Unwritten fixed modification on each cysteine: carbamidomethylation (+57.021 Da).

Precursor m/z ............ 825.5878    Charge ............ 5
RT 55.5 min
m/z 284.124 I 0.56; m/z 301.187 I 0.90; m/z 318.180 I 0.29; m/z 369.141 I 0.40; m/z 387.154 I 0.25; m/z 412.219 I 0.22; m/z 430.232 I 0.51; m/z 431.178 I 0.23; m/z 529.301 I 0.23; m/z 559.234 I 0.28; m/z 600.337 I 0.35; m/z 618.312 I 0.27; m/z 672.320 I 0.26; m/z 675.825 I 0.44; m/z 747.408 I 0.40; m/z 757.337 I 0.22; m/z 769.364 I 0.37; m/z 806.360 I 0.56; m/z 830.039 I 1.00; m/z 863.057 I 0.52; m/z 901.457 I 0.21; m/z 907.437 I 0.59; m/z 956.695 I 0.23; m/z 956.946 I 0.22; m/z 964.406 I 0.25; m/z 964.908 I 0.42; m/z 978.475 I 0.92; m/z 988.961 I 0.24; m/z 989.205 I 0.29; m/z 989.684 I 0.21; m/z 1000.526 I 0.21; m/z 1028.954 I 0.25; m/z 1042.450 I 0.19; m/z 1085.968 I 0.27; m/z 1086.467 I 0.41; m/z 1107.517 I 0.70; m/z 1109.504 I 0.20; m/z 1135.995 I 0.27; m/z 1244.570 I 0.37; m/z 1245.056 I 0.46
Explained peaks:
| m/z | ion |
|---|---|
| 284.124 | b3-H2O |
| 301.187 | y3 |
| 318.180 | internal FVA |
| 369.141 | internal EEQ-H2O |
| 387.154 | internal EEQ |
| 412.219 | y4-H2O |
| 430.232 | y4 |
| 431.178 | b4 |
| 529.301 | y5 |
| 559.234 | b5 |
| 600.337 | y6 |
| 618.312 | y11++ |
| 672.320 | b6 |
| 675.825 | y12++ |
| 747.408 | y7 |
| 757.337 | y20+++ |
| 769.364 | b13++ |
| 806.360 | y21+++ |
| 830.039 | y22+++ |
| 863.057 | y23+++ |
| 901.457 | b8 |
| 907.437 | y8 |
| 964.406 | y17++ |
| 964.908 | y17++ M+1 |
| 978.475 | y9 |
| 1000.526 | b9 |
| 1085.968 | y19++ |
| 1086.467 | y19++ M+1 |
| 1107.517 | y10 |
| 1244.570 | y22++ |
First choice: ATEEQLKTVM(ox)ENFVAFVDKCCAADDKEACFAVEGPK (confidence 0.99)
Monoisotopic mass: 4122.8683 Da
Precursor error: +8.3 ppm
Share of listed intensity explained: 83%
Bonds covered: 21 of 35
Source protein: Albumin (ALB, P02769)
Position in protein: 562-597
Stretches of unproven order: A1-E4, K7-T8, M10-F13, D18-K19, C20-D24, G34-K36

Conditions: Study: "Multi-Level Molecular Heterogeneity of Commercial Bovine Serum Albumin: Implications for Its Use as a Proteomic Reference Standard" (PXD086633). The specimen is from Bos taurus. The study characterises molecular heterogeneity of commercial bovine serum albumin preparations used as proteomic reference standards, including co-purified plasma and milk proteins, genetic variants, non-enzymatic modifications and non-specific proteolysis. Preparations from several commercial suppliers were digested and analysed by nanoflow LC-MS/MS, one run per supplier. Recorded for this sample: material: commercial serum albumin preparation; commercial source: Merck-Sigma; extract: reduced, carbamidomethylated, trypsin digest. Proteins were cut into peptides with trypsin. Instrument: Q Exactive (fragmentation by HCD).